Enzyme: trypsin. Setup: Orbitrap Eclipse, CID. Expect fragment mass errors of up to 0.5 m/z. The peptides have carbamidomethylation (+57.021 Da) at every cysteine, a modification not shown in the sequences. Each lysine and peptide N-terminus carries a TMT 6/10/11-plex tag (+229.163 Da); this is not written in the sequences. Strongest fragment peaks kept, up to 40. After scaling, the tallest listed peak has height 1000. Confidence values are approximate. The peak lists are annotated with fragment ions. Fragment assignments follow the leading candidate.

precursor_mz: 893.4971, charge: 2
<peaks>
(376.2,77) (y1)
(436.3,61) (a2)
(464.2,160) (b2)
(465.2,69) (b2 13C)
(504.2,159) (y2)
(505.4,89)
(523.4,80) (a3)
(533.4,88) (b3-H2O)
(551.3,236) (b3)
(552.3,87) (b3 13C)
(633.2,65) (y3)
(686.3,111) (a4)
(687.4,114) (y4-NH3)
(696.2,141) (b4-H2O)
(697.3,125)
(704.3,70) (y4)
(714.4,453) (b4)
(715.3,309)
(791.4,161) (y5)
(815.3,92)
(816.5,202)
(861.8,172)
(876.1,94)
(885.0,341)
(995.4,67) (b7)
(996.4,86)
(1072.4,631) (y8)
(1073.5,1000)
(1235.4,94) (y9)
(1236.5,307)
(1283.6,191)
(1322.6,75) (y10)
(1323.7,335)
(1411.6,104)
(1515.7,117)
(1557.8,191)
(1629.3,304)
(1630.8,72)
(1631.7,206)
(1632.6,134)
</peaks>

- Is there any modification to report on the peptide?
  No reportable modification.

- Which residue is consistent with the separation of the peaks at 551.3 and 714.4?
  The interval measures 163.1 and matches tyrosine (Y), residue mass 163.1.

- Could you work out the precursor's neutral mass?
  Take the m/z, subtract 1.00728, multiply what remains by 2, and you get 1784.980 Da.

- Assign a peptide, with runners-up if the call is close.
  PHSYPALSAEQK
Estimated confidence: secure
Also possible: none found